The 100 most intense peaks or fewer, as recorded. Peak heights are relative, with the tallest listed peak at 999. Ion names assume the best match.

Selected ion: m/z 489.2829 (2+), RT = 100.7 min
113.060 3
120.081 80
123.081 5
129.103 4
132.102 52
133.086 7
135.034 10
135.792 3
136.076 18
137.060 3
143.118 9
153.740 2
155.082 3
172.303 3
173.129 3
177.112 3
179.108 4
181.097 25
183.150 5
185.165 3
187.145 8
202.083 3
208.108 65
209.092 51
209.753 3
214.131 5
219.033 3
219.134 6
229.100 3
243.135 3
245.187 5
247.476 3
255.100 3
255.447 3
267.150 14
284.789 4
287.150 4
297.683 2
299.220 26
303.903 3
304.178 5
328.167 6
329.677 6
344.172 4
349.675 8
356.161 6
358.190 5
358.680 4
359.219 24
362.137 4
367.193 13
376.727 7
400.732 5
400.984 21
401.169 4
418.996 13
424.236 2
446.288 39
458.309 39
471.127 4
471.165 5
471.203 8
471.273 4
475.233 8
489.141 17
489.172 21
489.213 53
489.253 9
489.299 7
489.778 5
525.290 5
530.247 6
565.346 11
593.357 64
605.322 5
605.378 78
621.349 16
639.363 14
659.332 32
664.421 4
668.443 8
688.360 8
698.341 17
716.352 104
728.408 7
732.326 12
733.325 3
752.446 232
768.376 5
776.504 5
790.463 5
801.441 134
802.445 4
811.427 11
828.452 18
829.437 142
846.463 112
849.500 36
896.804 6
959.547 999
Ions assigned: 132.102: y1 +L | 245.187: y2 +I | 458.309: y4 +RG | 605.378: y5 +F | 752.446: y6 +F | 376.727: y6^2 | 849.500: y7 +P | 367.193: b6^2 | 846.463: b7 +I | 208.108: b2-H2O | 209.092: b2-NH3 | 356.161: b3-NH3 | 659.332: b5-NH3 | 329.677: b5-H2O^2 | 716.352: b6-NH3 | 358.190: b6-H2O^2 | 358.680: b6-NH3^2 | 828.452: b7-H2O | 829.437: b7-NH3 | 214.131: int RG | 304.178: int FR | 605.322: int PFFRG | 120.081: imm(F)
Likeliest peptide: QPFFRGIL
Assignment confidence: very strong
Modified residues: none | Elemental formula: C48H72N12O10 | Calculated mass: 976.5494 Da | Bonds covered: 6 of 7 | Species: Homo sapiens | Order taken from the database: R5-G6

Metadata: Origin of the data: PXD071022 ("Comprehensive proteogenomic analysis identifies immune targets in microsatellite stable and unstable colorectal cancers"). The analysed material came from Homo sapiens. Conditions of this sample: material: primary tumor tissue (colon); clinical group: colorectal adenocarcinoma; extract: HLA class I peptides (W6/32 immunoprecipitation). The peptides went into the measurement without being digested by a protease. The data come from Orbitrap Ascend.